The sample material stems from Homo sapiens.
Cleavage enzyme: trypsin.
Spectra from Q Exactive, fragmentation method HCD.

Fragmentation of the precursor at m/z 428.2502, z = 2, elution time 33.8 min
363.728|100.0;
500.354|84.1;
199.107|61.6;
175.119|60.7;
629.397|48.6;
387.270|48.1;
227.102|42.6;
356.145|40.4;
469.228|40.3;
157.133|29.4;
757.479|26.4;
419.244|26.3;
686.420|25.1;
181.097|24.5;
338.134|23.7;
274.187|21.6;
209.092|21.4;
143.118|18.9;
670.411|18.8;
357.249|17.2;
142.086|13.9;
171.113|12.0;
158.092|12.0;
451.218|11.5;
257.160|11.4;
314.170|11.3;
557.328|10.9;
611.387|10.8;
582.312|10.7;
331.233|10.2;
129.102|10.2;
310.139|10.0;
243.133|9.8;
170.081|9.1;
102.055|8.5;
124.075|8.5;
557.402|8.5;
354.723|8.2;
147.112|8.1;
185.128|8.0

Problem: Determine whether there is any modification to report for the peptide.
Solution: No modifications to list.

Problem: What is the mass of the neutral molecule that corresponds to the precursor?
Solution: Subtract 1.00728 from the m/z and multiply the result by 2: 854.486 Da.

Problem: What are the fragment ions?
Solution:
y1: 175.119
y2: 274.187
y3: 387.270
y4: 500.354
y5: 629.397
y6^2: 363.728
b2: 227.102
b3: 356.145
b4: 469.228
b5: 582.312
y1-NH3: 158.092
y2-NH3: 257.160
y5-H2O: 611.387
y6-H2O^2: 354.723
b2-H2O: 209.092
b3-H2O: 338.134
b4-H2O: 451.218
a1: 102.055
a2: 199.107
p-H2O^2: 419.244
internal EL: 243.133

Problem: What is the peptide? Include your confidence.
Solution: {"EPELLVR": "99%"}

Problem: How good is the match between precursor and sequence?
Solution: With a calculated m/z of 428.2504, the error comes to -0.4 ppm.

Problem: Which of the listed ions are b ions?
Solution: b2, b3, b4 and b5.

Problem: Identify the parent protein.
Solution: Neutral alpha-glucosidase AB (GANAB, Q14697), residues 656 to 662 (shared; other genes: 1).

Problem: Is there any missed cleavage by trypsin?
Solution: Missed sites: 0.